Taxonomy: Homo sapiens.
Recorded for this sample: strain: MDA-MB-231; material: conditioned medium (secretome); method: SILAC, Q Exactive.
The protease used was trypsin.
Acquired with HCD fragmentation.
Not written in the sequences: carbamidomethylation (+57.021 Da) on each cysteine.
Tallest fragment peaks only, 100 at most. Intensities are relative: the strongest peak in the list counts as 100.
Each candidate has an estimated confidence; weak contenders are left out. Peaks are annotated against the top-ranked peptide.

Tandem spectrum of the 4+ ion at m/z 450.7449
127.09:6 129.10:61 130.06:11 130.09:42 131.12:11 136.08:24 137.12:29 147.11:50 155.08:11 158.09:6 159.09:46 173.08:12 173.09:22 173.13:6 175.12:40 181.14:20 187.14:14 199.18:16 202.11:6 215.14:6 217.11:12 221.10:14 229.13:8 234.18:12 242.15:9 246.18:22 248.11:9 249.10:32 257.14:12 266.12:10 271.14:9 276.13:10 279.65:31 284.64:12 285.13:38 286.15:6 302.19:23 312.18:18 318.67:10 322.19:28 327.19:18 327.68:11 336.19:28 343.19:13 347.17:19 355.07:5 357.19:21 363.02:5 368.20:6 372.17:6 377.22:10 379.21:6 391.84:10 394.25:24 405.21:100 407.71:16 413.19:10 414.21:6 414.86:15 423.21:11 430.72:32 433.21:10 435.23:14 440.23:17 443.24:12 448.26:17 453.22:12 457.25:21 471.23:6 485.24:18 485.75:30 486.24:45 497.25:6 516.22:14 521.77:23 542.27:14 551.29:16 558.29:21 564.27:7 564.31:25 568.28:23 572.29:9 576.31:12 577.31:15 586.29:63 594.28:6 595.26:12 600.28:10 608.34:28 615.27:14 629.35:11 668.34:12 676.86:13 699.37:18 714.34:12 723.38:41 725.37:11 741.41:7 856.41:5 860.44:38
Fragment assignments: 147.11 (y1); 246.18 (y2); 377.22 (y3); 448.26 (y4); 576.31 (y5); 723.38 (y6); 860.44 (y7); 430.72 (y7^2); 551.29 (y9^2); 357.19 (b3); 485.24 (b4); 586.29 (b5); 699.37 (b6); 676.86 (b11^2); 129.10 (y1-18); 130.09 (y1-17); 486.24 (y8-17^2); 568.28 (b5-18); 284.64 (b5-18^2); 285.13 (b5-17^2); 668.34 (b11-17^2); 173.09 (a2); 457.25 (a4); 558.29 (a5); 347.17 (int. FQA); 379.21 (int. IQH); 413.19 (int. QHF); 414.21 (int. ERQ)
First choice: AERQTLIQHFQAMVK
Certainty: 99%
Modified residues: none
Precursor error: -0.4 ppm
Explained intensity: 39%
Bonds covered: 11 of 14
From protein: Amyloid beta precursor like protein 2 (APLP2, Q06481)
Taxon: Homo sapiens
Neutral mass: 1798.950 Da
Residues whose order the peaks leave open: A1-R3, I7-Q8